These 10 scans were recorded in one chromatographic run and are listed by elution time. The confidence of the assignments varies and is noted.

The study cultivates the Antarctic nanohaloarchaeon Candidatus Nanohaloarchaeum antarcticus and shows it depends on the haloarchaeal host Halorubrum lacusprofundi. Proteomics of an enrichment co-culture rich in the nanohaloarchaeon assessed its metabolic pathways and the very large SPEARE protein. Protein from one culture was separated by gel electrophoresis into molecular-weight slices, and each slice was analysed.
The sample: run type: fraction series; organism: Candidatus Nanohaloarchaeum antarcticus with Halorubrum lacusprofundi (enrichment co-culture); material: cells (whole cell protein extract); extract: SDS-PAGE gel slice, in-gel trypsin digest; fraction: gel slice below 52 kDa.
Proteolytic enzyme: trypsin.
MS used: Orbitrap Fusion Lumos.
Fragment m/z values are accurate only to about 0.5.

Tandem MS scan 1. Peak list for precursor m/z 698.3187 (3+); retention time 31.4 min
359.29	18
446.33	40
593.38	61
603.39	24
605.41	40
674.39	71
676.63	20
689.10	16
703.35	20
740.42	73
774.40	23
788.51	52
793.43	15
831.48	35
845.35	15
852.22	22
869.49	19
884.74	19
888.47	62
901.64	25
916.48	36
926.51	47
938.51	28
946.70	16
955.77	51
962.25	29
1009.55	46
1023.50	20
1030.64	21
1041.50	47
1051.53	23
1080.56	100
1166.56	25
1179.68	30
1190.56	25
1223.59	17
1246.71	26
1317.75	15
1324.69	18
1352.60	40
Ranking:
#1 YLRGDPEGYDGEFFSPSR via the M+1 peak: 99%
Modifications: none
Matched intensity: 48%
Neutral mass: 2091.934 Da (M+1 peak)
Explained peaks: y6 740.42; a6 674.39; b8 888.47; y5 593.38; y9 1041.50; y8 926.51; b12 1352.60; b5 605.41; y4 446.33; b7 831.48; b10 1166.56; b9 1051.53; y9-H2O or a9 1023.50; y7 869.49; y3 359.29; b11 1223.59

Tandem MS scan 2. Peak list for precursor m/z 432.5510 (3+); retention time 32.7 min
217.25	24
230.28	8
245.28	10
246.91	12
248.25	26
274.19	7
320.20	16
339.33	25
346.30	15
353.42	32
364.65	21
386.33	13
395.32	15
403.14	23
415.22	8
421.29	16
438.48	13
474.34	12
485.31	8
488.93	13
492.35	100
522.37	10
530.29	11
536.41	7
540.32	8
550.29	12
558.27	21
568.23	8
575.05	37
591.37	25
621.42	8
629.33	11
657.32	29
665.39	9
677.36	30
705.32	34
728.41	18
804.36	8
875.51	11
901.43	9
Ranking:
#1 [Carbamidomethyl]-FDTFHVPFTK: 50%
#2 FD[Carbamidomethyl]TFHVPFTK: 25%
The site of the modification is ambiguous.
Neutral mass: 1294.631 Da
Explained peaks (best match): y4 492.35; b9^2 575.05; b5 705.32; b5^2 353.42; y2 248.25; y5 591.37; b3-H2O or b6^2 403.14; y6^2 or y9^3 364.65; y6 728.41; b2 320.20; b3 421.29; y3 395.32; y8^2 488.93; y7^2 438.48; y4-H2O 474.34; b4-H2O 550.29; y4^2 246.91; y7 875.51; b7 901.43; b6 804.36; a4 540.32; b4 568.23

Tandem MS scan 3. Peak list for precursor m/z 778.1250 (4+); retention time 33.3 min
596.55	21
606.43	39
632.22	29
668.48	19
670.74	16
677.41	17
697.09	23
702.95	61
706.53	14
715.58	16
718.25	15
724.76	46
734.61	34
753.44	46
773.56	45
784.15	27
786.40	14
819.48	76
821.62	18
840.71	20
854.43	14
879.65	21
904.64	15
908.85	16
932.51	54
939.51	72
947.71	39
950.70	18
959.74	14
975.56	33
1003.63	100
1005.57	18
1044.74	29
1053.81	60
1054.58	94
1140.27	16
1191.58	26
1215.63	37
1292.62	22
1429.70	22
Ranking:
#1 LSDRFAELAPDHDVIHTHDWFGYGPGR via the M+1 peak: 99%
Modifications: none
Matched intensity: 82%
Neutral mass: 3108.471 Da (M+1 peak)
Explained peaks: b9 1003.63; y9 1054.58; b7 819.48; y8 939.51; y18^3 702.95; y18^2 1053.81; b8 932.51; y7 753.44; p-H2O^4 773.56; y16^2 947.71; y6 606.43; b11 1215.63; b13^2 734.61; y18-H2O^2 1044.74; y16^3 632.22; b14^2 784.15; y10 1191.58; y12 1429.70; y11 1292.62; y10^2 596.55; b15^2 840.71; y14^2 821.62; b17-H2O^2 950.70; b16^2 or b23^3 908.85; y17^3 670.74; y12^2 715.58; b22^3 854.43; b17^2 959.74; b20^3 786.40

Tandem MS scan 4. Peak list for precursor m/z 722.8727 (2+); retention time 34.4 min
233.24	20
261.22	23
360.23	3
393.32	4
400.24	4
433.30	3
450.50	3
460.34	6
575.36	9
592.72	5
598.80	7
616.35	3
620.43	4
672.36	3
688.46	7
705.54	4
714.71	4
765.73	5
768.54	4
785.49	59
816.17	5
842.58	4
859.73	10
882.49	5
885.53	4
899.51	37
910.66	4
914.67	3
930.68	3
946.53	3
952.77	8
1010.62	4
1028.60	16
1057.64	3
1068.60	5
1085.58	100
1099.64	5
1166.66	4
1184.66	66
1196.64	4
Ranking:
#1 FLVGENPLDVE[Carbamidomethyl]R: 60%
#2 FLVGENPLD[Carbamidomethyl]VER: 10%
The site of the modification is ambiguous.
Neutral mass: 1443.731 Da
Explained peaks (best match): y9 1085.58; y10 1184.66; y6 785.49; y7 899.51; b2 261.22; a2 233.24; y8 1028.60; y4 575.36; y5 688.46; y3 460.34; y9-NH3 1068.60; y7-NH3 882.49; y6-NH3 768.54; y6^2 393.32; a8 842.58; b4-NH3 400.24; y8-H2O 1010.62; y10-H2O 1166.66; b3 360.23; y7^2 450.50

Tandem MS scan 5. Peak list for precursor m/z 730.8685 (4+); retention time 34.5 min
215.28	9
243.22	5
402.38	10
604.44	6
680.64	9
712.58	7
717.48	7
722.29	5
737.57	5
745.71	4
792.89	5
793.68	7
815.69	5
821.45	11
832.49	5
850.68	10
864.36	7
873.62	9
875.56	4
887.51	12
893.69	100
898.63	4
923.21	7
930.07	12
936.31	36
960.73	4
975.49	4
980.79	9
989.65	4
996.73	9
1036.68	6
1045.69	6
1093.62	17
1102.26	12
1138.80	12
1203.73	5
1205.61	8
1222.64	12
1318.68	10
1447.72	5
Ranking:
#1 LESENIVRFETEIHEGGFDISDVRK via the M+1 peak: 99%
Modifications: none
Matched intensity: 46%
Neutral mass: 2919.445 Da (M+1 peak)
Explained peaks: y24^3 936.31; y10 1093.62; y11 1222.64; y23-H2O^3 or y23-NH3^3 887.51; b19^2 1102.26; y21^3 821.45; y3 402.38; b11 1318.68; a2 215.28; y12^2 680.64; y11-NH3 1205.61; y18^3 712.58; y6 717.48; y22^3 864.36; y9 1036.68; y5 604.44; b2 243.22; b12 1447.72; y7 832.49; y19^3 745.71

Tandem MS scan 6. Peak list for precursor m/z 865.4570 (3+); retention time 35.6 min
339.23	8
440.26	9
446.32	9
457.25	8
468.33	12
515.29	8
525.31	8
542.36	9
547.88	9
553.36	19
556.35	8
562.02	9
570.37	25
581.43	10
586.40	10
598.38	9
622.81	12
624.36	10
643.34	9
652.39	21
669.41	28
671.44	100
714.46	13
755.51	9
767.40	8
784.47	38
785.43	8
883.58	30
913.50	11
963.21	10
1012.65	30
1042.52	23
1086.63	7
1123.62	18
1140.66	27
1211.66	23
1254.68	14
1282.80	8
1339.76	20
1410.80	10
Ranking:
#1 AAAENIVPTSTGAAGAAQEVLPQLEGK via the M+1 peak: 99%
Modifications: none
Matched intensity: 73%
Neutral mass: 2593.349 Da (M+1 peak)
Explained peaks: y6 671.44; y7 784.47; y9 1012.65; y8 883.58; b7 669.41; y10 1140.66; b6 570.37; y11 1211.66; b7-NH3 652.39; y13 1339.76; b6-NH3 553.36; y10-NH3 1123.62; b14 1254.68; y20^2 963.21; y14 1410.80; y4 446.32; a6 542.36; b5-NH3 440.26; y5-H2O 556.35; y7-NH3 767.40; y12 1282.80; y7 M+1 785.43; b5 457.25

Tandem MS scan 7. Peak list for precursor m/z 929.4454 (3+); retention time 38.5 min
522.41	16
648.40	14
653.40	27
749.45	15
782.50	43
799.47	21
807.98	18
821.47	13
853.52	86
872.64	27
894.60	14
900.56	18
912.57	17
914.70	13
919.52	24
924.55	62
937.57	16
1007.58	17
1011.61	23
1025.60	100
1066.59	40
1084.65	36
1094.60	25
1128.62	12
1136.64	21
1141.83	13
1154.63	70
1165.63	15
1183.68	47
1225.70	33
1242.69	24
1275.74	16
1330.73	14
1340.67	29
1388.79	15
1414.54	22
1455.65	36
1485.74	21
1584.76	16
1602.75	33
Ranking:
#1 ATPIHQTTSFVFDDAETAAEMYALR via the M+1 peak: 99%
Modifications: none
Matched intensity: 72%
Neutral mass: 2785.314 Da (M+1 peak)
Explained peaks: y9 1025.60; y7 853.52; y10 1154.63; y8 924.55; b11 1183.68; y6 782.50; b10-H2O 1066.59; y13 1455.65; b10 1084.65; y11 1225.70; y14 1602.75; y12 1340.67; y5 653.40; b9-H2O 919.52; y10-H2O 1136.64; y9-H2O 1007.58; b9 937.57; y4 522.41; y14-H2O 1584.76; b7 749.45; b11-H2O 1165.63; b12 1330.73; b6 648.40

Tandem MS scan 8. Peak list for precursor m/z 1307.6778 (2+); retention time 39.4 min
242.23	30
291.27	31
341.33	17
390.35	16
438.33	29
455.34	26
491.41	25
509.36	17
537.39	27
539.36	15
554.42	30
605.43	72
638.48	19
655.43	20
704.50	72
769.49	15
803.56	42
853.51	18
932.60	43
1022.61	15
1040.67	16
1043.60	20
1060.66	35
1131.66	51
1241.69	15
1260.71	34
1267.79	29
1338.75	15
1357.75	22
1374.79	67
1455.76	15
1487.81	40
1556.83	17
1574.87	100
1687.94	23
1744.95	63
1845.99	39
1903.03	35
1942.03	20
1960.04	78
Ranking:
#1 ALVNVTGGTNLSLNEAQEVVNTVSGK: 90%
Modifications: none
Mass error: -7.6 ppm
Matched intensity: 70%
Neutral mass: 2613.341 Da
Cleavage: one end was not made by the enzyme
Explained peaks: y15 1574.87; y19 1960.04; y6 605.43; y7 704.50; y13 1374.79; y11 1131.66; y9 932.60; y8 803.56; y14 1487.81; y18 1903.03; y10 1060.66; y12 1260.71; y3 291.27; y5 491.41; y16 1687.94; y13-NH3 1357.75; y10-NH3 1043.60; b7 655.43; y19-H2O 1942.03; b7-NH3 638.48; y15-H2O 1556.83; y4 390.35; b11 1040.67; b11-H2O 1022.61

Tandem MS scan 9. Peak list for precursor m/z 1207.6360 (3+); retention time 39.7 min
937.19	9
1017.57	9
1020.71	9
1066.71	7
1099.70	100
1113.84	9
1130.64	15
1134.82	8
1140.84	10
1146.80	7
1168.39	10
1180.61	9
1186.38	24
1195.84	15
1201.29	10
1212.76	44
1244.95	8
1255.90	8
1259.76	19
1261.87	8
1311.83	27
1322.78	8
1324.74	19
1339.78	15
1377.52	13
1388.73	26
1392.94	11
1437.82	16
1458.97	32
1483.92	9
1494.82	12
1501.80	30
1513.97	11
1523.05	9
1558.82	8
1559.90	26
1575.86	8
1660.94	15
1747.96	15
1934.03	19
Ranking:
#1 AIIERGM[Oxidation]ETLEEIGKGESTTFVLPQELTSLVGR via the M+1 peak: 99%
Modifications: oxidation on M7
Matched intensity: 61%
Neutral mass: 3619.886 Da (M+1 peak)
Explained peaks: y10 1099.70; y11 1212.76; y13 1458.97; b13 1501.80; y12 1311.83; b12 1388.73; y14 1559.90; y18 1934.03; b11 1259.76; b10 1130.64; y16 1747.96; y15 1660.94; b27^2 1494.82; b17^2 937.19; b9 1017.57; b14 1558.82

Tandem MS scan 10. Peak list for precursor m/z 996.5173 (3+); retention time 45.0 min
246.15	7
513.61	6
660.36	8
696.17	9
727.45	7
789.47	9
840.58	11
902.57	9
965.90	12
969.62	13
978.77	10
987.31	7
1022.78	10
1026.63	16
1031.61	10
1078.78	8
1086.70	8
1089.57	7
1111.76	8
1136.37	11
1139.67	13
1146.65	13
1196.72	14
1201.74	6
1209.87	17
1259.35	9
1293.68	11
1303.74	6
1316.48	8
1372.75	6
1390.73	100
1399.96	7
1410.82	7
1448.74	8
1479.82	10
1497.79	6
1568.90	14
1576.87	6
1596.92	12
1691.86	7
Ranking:
#1 QRLESLIEGLGVDSVPFDEIESLVDAR via the M+1 peak: 98%
Modifications: none
Matched intensity: 72%
Neutral mass: 2986.530 Da (M+1 peak)
Explained peaks: y12 1390.73; b9 1026.63; a15 1568.90; b11 1196.72; b10 1139.67; b8 969.62; y10 1146.65; b15 1596.92; y11 1293.68; b7 840.58; b18^2 978.77; y9 1031.61; b14-H2O 1479.82; y7 789.47; y8 902.57; y12^2 696.17; y6 660.36; a10 1111.76; b6 727.45; y2 246.15; b13 1410.82; y15 1691.86; y12-H2O 1372.75; y14 1576.87; b14 1497.79